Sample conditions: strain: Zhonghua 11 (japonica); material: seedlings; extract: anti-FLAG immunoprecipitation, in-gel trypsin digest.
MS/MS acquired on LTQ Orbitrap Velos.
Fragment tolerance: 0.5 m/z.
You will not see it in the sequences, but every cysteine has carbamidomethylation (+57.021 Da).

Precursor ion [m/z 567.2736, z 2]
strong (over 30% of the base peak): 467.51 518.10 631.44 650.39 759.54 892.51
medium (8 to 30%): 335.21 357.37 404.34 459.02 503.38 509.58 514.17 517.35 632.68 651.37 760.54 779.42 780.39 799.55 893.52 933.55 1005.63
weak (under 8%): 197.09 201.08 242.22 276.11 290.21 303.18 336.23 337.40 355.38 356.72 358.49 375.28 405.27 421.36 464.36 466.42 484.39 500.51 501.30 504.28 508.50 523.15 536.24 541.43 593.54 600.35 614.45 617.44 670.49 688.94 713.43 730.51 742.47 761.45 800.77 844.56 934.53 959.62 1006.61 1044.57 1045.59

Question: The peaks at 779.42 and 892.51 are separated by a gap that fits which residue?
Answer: The separation is 113.09, consistent with leucine or isoleucine (L/I) at residue mass 113.08.

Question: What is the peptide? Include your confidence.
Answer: QIIT[+79.9663]DFFK[+42.0106]
Confidence: highly likely, 95%

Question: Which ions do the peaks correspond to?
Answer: parent-H3PO4++ at 518.10, y6+ at 892.51, y5+ at 779.42, y7+ at 1005.63, y6+ isotope at 893.52, y7++ at 503.38, y7+ isotope at 1006.61, b3-H2O+ at 337.40, y3-NH3+ at 466.42, b3+ at 355.38, b4+ at 536.24, b2+ at 242.22

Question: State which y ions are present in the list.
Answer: y5, y6 and y7.

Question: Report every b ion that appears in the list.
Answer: b2, b3 and b4.